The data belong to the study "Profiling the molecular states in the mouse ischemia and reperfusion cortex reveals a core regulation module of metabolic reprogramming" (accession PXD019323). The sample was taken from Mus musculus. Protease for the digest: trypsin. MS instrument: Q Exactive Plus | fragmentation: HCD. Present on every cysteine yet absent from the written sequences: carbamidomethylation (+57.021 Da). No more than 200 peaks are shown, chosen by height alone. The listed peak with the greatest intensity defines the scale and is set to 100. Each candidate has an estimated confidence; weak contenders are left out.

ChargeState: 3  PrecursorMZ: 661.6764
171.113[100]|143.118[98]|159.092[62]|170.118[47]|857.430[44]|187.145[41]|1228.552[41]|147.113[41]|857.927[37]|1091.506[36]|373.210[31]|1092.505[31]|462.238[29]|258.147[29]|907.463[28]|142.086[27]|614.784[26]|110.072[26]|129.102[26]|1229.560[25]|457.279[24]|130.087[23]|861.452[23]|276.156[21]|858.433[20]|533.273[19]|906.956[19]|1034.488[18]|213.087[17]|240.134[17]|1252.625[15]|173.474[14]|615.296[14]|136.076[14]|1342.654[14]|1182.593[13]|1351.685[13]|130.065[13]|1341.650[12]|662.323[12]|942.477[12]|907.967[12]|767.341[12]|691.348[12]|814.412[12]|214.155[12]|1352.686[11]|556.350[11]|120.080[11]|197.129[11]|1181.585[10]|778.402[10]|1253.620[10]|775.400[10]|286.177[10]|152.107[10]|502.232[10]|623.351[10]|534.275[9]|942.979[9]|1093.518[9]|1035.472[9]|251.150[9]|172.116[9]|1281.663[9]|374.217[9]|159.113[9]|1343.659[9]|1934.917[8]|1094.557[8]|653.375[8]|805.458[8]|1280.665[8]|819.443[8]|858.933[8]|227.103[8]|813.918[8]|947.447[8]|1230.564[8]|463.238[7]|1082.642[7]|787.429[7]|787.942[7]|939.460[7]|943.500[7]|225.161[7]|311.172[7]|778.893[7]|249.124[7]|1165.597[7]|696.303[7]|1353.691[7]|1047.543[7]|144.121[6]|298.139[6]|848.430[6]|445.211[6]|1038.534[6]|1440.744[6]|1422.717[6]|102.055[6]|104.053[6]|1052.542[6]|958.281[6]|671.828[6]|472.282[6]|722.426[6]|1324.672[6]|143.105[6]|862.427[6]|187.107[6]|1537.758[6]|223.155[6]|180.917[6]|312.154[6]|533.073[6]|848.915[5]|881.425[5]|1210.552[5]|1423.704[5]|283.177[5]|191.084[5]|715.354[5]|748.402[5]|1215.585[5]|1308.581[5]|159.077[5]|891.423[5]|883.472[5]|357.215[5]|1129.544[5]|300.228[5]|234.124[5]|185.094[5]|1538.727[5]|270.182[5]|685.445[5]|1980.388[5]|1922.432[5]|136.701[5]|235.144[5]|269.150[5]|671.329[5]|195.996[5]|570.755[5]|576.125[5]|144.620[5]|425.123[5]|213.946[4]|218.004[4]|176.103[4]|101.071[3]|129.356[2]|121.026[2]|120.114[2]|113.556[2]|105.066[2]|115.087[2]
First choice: VAVSAK[hydroxyisobutyryl]LHGSGDLEAWEK
P(correct): 90%
Formula: C88H139N23O29; Precursor error: -1.8 ppm; Bonds covered: 15 of 17; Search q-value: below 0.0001; Source protein: Cytosol aminopeptidase (Lap3, Q9CPY7); Position in protein: 171-188; Organism: Mus musculus; Residues whose order the peaks leave open: G11-D12, L13-E14
Explained peaks: immonium E = 102.055, immonium H = 110.072, y1-H2O = 129.102, y1-NH3 = 130.087, a2 = 143.118, a2 M+1 = 144.121, y1 = 147.113, internal-SA = 159.077, immonium W = 159.092, internal-VS-CO = 159.113, b2 = 171.113, b2 M+1 = 172.116, internal-VS = 187.107, internal-LH-CO = 223.155, internal-LH = 251.150, y2-H2O = 258.147, b3 = 270.182, y2 = 276.156, internal-AK[hydroxyisobutyryl] = 286.177, b4 = 357.215, internal-SAK[hydroxyisobutyryl] = 373.210, internal-SAK[hydroxyisobutyryl] M+1 = 374.217, y3-NH3 = 445.211, y3 = 462.238, y3 M+1 = 463.238, y4 = 533.273, y4 M+1 = 534.275, y11 2+ = 614.784, y12 2+ = 671.329, y12 2+ M+1 = 671.828, y6 = 775.400, y13 2+ = 778.402, y14 2+ = 813.918, y14 2+ M+1 = 814.412, y15-H2O 2+ = 848.430, y15-NH3 2+ = 848.915, y15 2+ = 857.430, y15 2+ M+1 = 857.927, y15 2+ M+2 = 858.433, y15 2+ M+3 = 858.933, y16 2+ = 906.956, y16 2+ M+1 = 907.463, y16 2+ M+2 = 907.967, y17 2+ = 942.477, y17 2+ M+1 = 942.979, y8 = 947.447, y9 = 1034.488, y10 = 1091.506, y10 M+1 = 1092.505, y11-H2O = 1210.552, y11 = 1228.552, y11 M+1 = 1229.560, y11 M+2 = 1230.564, y12 = 1341.650, y12 M+1 = 1342.654, y12 M+2 = 1343.659, y13-H2O = 1537.758, y13-NH3 = 1538.727